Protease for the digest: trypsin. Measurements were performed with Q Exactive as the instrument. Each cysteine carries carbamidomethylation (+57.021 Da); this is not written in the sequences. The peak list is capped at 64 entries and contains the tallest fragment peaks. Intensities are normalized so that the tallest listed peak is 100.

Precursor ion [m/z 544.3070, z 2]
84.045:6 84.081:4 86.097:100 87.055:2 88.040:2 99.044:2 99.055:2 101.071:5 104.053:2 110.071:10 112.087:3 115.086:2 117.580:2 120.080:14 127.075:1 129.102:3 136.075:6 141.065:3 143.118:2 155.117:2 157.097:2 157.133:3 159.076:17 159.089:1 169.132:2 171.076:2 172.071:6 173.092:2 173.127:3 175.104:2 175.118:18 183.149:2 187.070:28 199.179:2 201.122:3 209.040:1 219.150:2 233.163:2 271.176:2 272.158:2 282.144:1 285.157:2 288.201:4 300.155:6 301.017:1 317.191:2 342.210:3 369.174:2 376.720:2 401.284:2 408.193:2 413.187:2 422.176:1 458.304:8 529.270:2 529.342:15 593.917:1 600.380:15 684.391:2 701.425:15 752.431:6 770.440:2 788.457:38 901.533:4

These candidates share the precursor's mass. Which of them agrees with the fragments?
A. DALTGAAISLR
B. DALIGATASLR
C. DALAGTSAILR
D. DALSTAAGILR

DALSTAAGILR, labeled D. Count the b and y ions that match: 7 for A, 6 for B, 8 for C and 11 for D.

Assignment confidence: 99%
Annotation: L/I immonium 86.097, a1 88.040, R-17 immonium 112.087, a2 159.076, internal TA 173.092, internal LS-28 173.127, y1 175.118, b2 187.070, internal LS 201.122, y2-17 271.176, a3 272.158, b3-18 282.144, y2 288.201, b3 300.155, y7-18^2 342.210, b4-18 369.174, y3 401.284, y4 458.304, y5 529.342, y6 600.380, y7-17 684.391, y7 701.425, y8-18 770.440, y8 788.457, y9 901.533